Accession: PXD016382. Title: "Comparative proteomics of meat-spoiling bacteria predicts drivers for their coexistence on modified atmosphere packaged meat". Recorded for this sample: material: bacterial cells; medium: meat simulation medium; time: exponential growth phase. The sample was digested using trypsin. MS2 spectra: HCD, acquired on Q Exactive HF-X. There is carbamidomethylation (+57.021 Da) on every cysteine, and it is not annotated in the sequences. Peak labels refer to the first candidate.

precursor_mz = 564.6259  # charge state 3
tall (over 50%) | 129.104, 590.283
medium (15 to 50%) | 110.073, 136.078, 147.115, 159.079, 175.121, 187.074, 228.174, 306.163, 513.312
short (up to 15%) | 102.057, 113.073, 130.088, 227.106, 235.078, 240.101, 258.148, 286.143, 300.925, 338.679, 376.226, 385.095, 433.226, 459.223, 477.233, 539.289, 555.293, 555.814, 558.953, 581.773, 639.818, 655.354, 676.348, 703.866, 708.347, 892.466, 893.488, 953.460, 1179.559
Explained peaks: y1 147.115 | y3 376.226 | y4 539.289 | y5 676.348 | y5 2+ 338.679 | y8 953.460 | y8 2+ 477.233 | y10 1179.559 | y10 2+ 590.283 | y11 2+ 639.818 | y12 2+ 703.866 | b2 187.074 | b3 286.143 | b5 513.312 | y1-H2O 129.104 | y1-NH3 130.088 | y10-NH3 2+ 581.773 | a2 159.079 | a3 258.148 | prec-NH3 3+ 558.953 | internal PE 227.106 | internal VK 228.174 | E immonium 102.057 | H immonium 110.073 | Y immonium 136.078
Top hit: DAVKVPEGGYHYTQK
Posterior probability: 99%
Could also be: none
Modified residues: none | Molecular formula: C76H114N20O24 | Theoretical neutral mass: 1690.8315 Da | Precursor mass error: +14.4 ppm | Share of listed intensity explained: 77% | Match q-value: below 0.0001 | Neutral mass: 1690.856 Da | Order not fixed by the main ion series: D1-A2, P6-E7, G8-Y10, T13-Q14